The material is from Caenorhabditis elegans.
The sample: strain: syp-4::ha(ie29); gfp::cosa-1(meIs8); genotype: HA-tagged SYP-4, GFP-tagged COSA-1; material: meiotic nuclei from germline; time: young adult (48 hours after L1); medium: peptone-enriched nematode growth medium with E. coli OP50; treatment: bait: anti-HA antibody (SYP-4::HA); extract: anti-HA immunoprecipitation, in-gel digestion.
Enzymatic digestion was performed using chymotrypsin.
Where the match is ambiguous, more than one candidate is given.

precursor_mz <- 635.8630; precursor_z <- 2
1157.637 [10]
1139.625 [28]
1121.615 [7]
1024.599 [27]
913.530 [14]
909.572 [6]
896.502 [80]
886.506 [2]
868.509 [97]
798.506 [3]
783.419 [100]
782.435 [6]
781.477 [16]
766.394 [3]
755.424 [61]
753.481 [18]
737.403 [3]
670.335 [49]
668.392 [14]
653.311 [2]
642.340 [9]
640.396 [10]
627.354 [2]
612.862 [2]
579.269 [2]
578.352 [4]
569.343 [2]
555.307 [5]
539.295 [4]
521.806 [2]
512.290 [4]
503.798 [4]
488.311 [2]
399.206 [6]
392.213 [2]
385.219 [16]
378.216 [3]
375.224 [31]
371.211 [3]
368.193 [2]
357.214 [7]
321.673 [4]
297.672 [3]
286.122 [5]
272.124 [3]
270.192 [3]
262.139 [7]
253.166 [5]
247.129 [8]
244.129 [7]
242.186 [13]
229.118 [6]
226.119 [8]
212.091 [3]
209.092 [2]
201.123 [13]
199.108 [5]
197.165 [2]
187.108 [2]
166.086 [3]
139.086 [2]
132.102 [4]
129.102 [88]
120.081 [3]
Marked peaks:
132.102: y(1)
201.123: a(2)
229.118: b(2)
242.186: internal IK
244.129: internal KD
247.129: y(2)
270.192: internal LR
286.122: internal PGM
357.214: y(3)-18
368.193: b(3)-17
375.224: y(3)
385.219: b(3)
392.213: b(7)(2+)
399.206: internal PGMI
488.311: y(4)
503.798: b(9)-18(2+)
512.290: internal PGMII
521.806: y(9)(2+)
539.295: b(5)
569.343: y(10)-18(2+)
578.352: y(10)(2+)
627.354: parent-17(2+)
642.340: a(6)
653.311: b(6)-17
670.335: b(6)
755.424: a(7)
766.394: b(7)-17
783.419: b(7)
868.509: a(8)
886.506: y(8)
896.502: b(8)
1024.599: b(9)
1121.615: b(10)-18
1139.625: b(10)
Best candidate: DLRPGMIIKDL, 0.99
Elemental formula: C56H99N15O16S; Precursor mass error: -0.0 ppm; Explained intensity: 71%; Bond coverage: 9 of 10; Species: Caenorhabditis elegans; Measured neutral mass: 1269.711 Da